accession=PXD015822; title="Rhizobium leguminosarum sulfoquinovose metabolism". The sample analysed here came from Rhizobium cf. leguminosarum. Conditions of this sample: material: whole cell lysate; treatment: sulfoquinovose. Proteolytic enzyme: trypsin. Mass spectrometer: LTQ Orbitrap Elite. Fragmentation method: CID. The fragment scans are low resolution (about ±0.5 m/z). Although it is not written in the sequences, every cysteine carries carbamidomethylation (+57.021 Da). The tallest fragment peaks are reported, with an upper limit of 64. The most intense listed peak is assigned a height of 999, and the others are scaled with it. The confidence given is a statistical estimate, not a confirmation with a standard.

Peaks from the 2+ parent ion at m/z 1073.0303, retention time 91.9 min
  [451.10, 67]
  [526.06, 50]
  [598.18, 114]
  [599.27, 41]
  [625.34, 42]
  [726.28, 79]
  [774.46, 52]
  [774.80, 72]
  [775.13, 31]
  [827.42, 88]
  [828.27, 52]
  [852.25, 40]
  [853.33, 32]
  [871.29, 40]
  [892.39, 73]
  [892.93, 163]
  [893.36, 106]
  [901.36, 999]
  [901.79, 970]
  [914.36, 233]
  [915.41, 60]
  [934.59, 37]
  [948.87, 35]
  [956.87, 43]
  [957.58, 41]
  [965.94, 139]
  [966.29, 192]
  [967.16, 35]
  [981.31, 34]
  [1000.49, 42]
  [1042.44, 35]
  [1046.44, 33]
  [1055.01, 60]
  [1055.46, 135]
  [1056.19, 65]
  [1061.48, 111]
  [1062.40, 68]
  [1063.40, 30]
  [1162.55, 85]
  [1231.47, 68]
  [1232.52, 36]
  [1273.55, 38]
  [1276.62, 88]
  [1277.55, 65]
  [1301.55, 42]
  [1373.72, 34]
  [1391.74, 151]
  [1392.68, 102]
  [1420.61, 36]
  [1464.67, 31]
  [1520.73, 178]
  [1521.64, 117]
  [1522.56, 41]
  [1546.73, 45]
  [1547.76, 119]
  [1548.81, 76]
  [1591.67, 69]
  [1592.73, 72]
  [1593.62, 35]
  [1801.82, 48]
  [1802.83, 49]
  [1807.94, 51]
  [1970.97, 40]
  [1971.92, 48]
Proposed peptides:
1. TLEPLAEDNTFSTQFLYR | 99%
PTMs: none | Precursor error: +1.6 ppm | Backbone bonds with an ion: 14 of 17 | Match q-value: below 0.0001
Ions assigned: 451.10 = y3 | 598.18 = y4 | 599.27 = y4+i | 625.34 = b6 | 827.42 = y6 | 828.27 = y6+i | 892.93 = y15-H2O(2+) or y15-NH3(2+) | 901.36 = y15(2+) | 914.36 = y7 | 915.41 = y7+i | 965.94 = y16(2+) | 1061.48 = y8 | 1062.40 = y8+i | 1162.55 = y9 | 1231.47 = b11 | 1232.52 = b11+i | 1276.62 = y10 | 1277.55 = y10+i | 1301.55 = b12-NH3 | 1373.72 = y11-H2O | 1391.74 = y11 | 1392.68 = y11+i | 1520.73 = y12 | 1521.64 = y12+i | 1547.76 = b14 | 1548.81 = b14+i | 1591.67 = y13 | 1592.73 = y13+i | 1801.82 = y15 | 1802.83 = y15+i | 1807.94 = b16 | 1970.97 = b17 | 1971.92 = b17+i